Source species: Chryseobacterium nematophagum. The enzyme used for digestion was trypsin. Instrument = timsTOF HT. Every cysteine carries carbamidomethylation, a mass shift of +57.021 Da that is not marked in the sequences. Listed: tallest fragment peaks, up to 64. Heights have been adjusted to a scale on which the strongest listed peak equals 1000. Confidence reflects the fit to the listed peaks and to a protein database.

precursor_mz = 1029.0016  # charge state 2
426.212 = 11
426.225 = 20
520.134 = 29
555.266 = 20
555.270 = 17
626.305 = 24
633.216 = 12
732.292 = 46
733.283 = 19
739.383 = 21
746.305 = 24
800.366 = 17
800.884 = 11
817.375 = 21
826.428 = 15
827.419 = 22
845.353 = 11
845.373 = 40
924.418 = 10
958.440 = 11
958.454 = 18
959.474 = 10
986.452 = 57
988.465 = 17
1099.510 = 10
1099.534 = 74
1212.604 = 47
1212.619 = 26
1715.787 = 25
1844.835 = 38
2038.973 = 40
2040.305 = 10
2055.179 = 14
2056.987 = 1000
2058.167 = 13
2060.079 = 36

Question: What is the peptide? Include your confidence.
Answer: VIEDCDIIICSLAEHNR, confident, 99%

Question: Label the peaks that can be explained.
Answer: 426.225 is y3 | 555.266 is y4 | 626.305 is y5 | 739.383 is y6 | 826.428 is y7 | 986.452 is y8 | 1099.534 is y9 | 1212.619 is y10 | 800.884 is y13 2+ | 1715.787 is y14 | 1844.835 is y15 | 732.292 is b6 | 845.373 is b7 | 958.454 is b8 | 817.375 is a7 | 2056.987 is precursor | 520.134 is int(EDCD)

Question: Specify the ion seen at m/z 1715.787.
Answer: The annotation at m/z 1715.787 is y14, which stands for the last 14 residues (DCDIIICSLAEHNR), charge 1+.

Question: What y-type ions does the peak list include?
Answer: y3, y4, y5, y6, y7, y8, y9, y10, y13, y14 and y15.